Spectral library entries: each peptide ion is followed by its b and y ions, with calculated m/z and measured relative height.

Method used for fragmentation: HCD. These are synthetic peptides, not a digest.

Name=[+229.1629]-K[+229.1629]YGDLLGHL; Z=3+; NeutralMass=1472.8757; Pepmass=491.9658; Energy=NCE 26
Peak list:
132.102|2 (y1)
269.161|10 (y2)
294.218|1 (b1^2)
326.182|5 (y3)
439.266|24 (y4)
461.774|27 (b4^2)
518.316|15 (b5^2)
552.350|2 (y5)
574.858|21 (b6^2)
603.368|100 (b7^2)
671.898|6 (b8^2)

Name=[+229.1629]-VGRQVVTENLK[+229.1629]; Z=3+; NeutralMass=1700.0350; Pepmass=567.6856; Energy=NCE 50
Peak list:
271.684|71 (b3^2)
329.239|48 (b1)
335.714|34 (b4^2)
376.276|100 (y1)
385.248|20 (b5^2)
386.260|48 (b2)
434.782|10 (b6^2)
485.306|13 (b7^2)
489.360|34 (y2)
542.361|84 (b3)
549.827|13 (b8^2)
603.403|31 (y3)
606.849|10 (b9^2)
670.420|10 (b4)
732.445|15 (y4)
769.488|11 (b5)
833.493|15 (y5)
932.561|7 (y6)
1098.647|8 (b8)
1212.690|10 (b9)

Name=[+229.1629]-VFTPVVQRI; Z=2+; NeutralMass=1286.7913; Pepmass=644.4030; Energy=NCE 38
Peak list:
132.102|3 (y1)
288.203|9 (y2)
329.239|100 (b1)
356.229|2 (y6^2)
416.262|7 (y3)
476.307|41 (b2)
515.330|5 (y4)
577.355|76 (b3)
578.856|28 (b8^2)
614.398|3 (y5)
674.407|1 (b4)
711.451|35 (y6)
773.476|56 (b5)
812.499|15 (y7)
872.544|24 (b6)
959.567|49 (y8)
1000.603|9 (b7)

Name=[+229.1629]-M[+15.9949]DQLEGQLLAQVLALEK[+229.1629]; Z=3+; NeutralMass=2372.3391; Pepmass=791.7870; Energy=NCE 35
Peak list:
376.276|73 (y1)
492.233|5 (b2)
505.318|91 (y2)
618.402|84 (y3)
620.291|19 (b3)
689.440|92 (y4)
733.375|42 (b4)
802.524|100 (y5)
862.418|41 (b5)
901.592|26 (y6)
919.439|12 (b6)
1029.651|15 (y7)
1047.498|91 (b7)
1100.688|18 (y8)
1160.582|50 (b8)
1213.772|5 (y9)
1273.666|20 (b9)
1344.703|19 (b10)
1472.762|5 (b11)

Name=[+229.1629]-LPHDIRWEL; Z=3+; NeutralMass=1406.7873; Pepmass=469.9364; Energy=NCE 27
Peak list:
132.102|21 (y1)
289.187|78 (b3^2)
343.254|67 (b1)
346.700|83 (b4^2)
403.242|4 (b5^2)
440.307|49 (b2)
447.224|5 (y3)
481.293|23 (b6^2)
484.751|4 (y7^2)
533.277|10 (y8^2)
574.332|7 (b7^2)
603.325|17 (y4)
638.854|58 (b8^2)
692.393|6 (b4)
716.409|51 (y5)
831.436|100 (y6)
968.495|8 (y7)

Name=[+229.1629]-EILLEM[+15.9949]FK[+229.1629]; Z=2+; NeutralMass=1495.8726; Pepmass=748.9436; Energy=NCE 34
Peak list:
359.213|100 (b1)
376.276|41 (y1)
472.297|88 (b2)
513.299|6 (y6^2)
523.344|31 (y2)
585.381|84 (b3)
670.380|13 (y3)
698.465|55 (b4)
799.422|12 (y4)
827.508|45 (b5)
912.506|14 (y5)
974.543|5 (b6)
1025.590|10 (y6)
1121.611|4 (b7)
1138.674|5 (y7)

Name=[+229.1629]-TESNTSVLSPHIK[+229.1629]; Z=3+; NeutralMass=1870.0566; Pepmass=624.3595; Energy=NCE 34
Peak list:
313.713|85 (y3^2)
331.218|4 (b1)
362.239|100 (y4^2)
376.276|91 (y1)
405.755|16 (y5^2)
460.260|8 (b2)
462.297|8 (y6^2)
489.360|95 (y2)
511.832|6 (y7^2)
547.292|7 (b3)
626.419|51 (y3)
661.335|18 (b4)
691.859|16 (b11^2)
723.471|100 (y4)
762.383|14 (b5)
810.503|43 (y5)
849.415|59 (b6)
923.588|17 (y6)
948.484|64 (b7)
1061.568|23 (b8)
1148.600|32 (b9)

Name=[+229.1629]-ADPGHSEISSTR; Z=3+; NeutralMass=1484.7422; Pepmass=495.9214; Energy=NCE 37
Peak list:
175.119|15 (y1)
301.207|5 (b1)
354.187|8 (b5^2)
397.703|5 (b6^2)
416.234|100 (b2)
450.231|21 (y4)
458.728|10 (y8^2)
462.225|3 (b7^2)
513.287|4 (b3)
535.765|11 (y10^2)
563.315|19 (y5)
570.308|42 (b4)
692.357|19 (y6)
779.389|50 (y7)
973.470|4 (y9)

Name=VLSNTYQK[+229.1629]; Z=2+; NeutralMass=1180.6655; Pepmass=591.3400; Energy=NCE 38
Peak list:
213.160|32 (b2)
300.192|7 (b3)
376.276|77 (y1)
504.334|100 (y2)
667.398|70 (y3)
768.445|33 (y4)
882.488|13 (y5)
969.520|38 (y6)

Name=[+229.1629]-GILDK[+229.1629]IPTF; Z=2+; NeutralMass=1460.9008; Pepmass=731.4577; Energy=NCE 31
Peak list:
267.134|3 (y2)
287.192|7 (b1)
364.187|16 (y3)
400.276|13 (b2)
477.271|2 (y4)
493.326|35 (b5^2)
513.360|7 (b3)
549.868|100 (b6^2)
598.394|7 (b7^2)
628.387|47 (b4)
648.918|26 (b8^2)
834.529|26 (y5)
949.556|7 (y6)
985.645|11 (b5)
1062.640|9 (y7)
1098.729|18 (b6)
1175.724|1 (y8)

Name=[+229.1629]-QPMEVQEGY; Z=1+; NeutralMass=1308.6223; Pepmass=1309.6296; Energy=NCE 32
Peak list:
182.081|2 (y1)
239.103|3 (y2)
358.229|100 (b1)
368.145|1 (y3)
455.282|7 (b2)
496.204|3 (y4)
586.322|21 (b3)
715.365|92 (b4)
814.433|43 (b5)
942.492|32 (b6)
952.408|18 (y8)
1071.534|24 (b7)
1128.556|8 (b8)

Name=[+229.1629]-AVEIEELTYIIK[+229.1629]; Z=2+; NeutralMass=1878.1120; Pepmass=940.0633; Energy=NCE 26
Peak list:
301.207|31 (b1)
376.276|100 (y1)
400.276|39 (b2)
489.360|64 (y2)
529.318|50 (b3)
602.444|41 (y3)
642.402|37 (b4)
765.507|34 (y4)
771.445|31 (b5)
866.555|46 (y5)
900.488|38 (b6)
979.639|26 (y6)
1013.572|38 (b7)
1108.682|20 (y7)
1114.619|28 (b8)
1237.724|25 (y8)
1277.683|12 (b9)
1350.808|21 (y9)
1390.767|28 (b10)
1479.851|15 (y10)
1503.851|23 (b11)
1578.919|10 (y11)

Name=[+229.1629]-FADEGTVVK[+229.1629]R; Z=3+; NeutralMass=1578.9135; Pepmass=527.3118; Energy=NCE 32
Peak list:
175.119|17 (y1)
316.226|1 (y3^2)
365.760|2 (y4^2)
377.239|5 (b1)
444.795|41 (y6^2)
448.276|2 (b2)
509.316|100 (y7^2)
532.377|3 (y2)
563.303|53 (b3)
566.830|4 (y8^2)
602.348|12 (y9^2)
631.445|1 (y3)
692.345|15 (b4)
703.408|26 (b9^2)
749.367|7 (b5)
850.414|12 (b6)
949.483|5 (b7)
1048.551|2 (b8)

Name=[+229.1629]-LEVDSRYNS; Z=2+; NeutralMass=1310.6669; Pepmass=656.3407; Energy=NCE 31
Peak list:
220.093|3 (y2)
343.254|11 (b1)
383.156|2 (y3)
465.266|9 (b6^2)
472.297|14 (b2)
539.257|8 (y4)
571.365|8 (b3)
603.819|10 (b8^2)
626.289|100 (y5)
686.392|94 (b4)
741.316|2 (y6)
773.424|6 (b5)
840.385|8 (y7)
969.427|14 (y8)